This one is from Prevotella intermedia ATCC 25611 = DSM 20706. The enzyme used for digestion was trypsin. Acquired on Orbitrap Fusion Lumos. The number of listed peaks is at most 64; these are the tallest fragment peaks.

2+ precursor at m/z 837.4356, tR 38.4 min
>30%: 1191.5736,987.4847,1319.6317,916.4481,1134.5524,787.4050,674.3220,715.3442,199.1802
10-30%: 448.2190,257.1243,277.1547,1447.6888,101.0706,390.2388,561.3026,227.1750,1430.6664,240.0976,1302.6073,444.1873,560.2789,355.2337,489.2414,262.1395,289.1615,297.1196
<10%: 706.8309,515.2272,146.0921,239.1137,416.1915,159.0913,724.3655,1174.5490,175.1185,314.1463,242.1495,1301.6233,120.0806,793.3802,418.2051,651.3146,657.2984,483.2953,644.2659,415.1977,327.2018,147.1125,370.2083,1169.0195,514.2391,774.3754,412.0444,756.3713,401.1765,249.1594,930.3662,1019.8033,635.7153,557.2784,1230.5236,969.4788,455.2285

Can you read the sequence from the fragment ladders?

The precursor sits at m/z 837.4356 with charge 2+, so the neutral mass is 1672.857 Da.

y series, reading in from the C-terminus, initial value water plus a proton (19.018):
y1 175.1185: +156.1007 = R
y2 289.1615: +114.0430 = N
y3 418.2051: +129.0436 = E
y4 489.2414: +71.0363 = A
y5 560.2789: +71.0375 = A
y6 674.3220: +114.0431 = N
y7 787.4050: +113.0830 = L/I
y8 916.4481: +129.0431 = E
y9 987.4847: +71.0366 = A
y10 1134.5524: +147.0677 = F
y11 1191.5736: +57.0212 = G
y12 1319.6317: +128.0581 = Q
y13 1447.6888: +128.0571 = Q
Delta (MH+ - last y): 226.18 = maybe L/I + L/I

b series, N-terminal residue first, counted from a proton (1.007):
b2 227.1750: +226.1677 = maybe L/I + L/I
b3 355.2337: +128.0587 = Q
b4 483.2953: +128.0616 = Q

Partial sequence: [gap 226.1677]QQGFAELNAAENR. I and L are not distinguished.

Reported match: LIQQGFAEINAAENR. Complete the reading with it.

Gap 226.1677 -> LI (226.168)
Whole peptide: calculated 1672.853 Da, measured 1672.857.

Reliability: firm
Assignments: y11 at 1191.5736; y9 at 987.4847; y12 at 1319.6317; y8 at 916.4481; y10 at 1134.5524; y7 at 787.4050; y6 at 674.3220; y13-H2O²⁺ at 715.3442; a2 at 199.1802; internal-QQ at 257.1243; y13 at 1447.6888; immonium Q at 101.0706; b2 at 227.1750; y13-NH3 at 1430.6664; y12-NH3 at 1302.6073; y5 at 560.2789; b3 at 355.2337; y4 at 489.2414; y2 at 289.1615; y11-NH3 at 1174.5490; y1 at 175.1185; internal-QQG at 314.1463; internal-IQ at 242.1495; y12-H2O at 1301.6233; immonium F at 120.0806; y3 at 418.2051; y12-H2O²⁺ at 651.3146; y6-NH3 at 657.2984; b4 at 483.2953; internal-IQQ at 370.2083; y3-NH3 at 401.1765; y9-H2O at 969.4788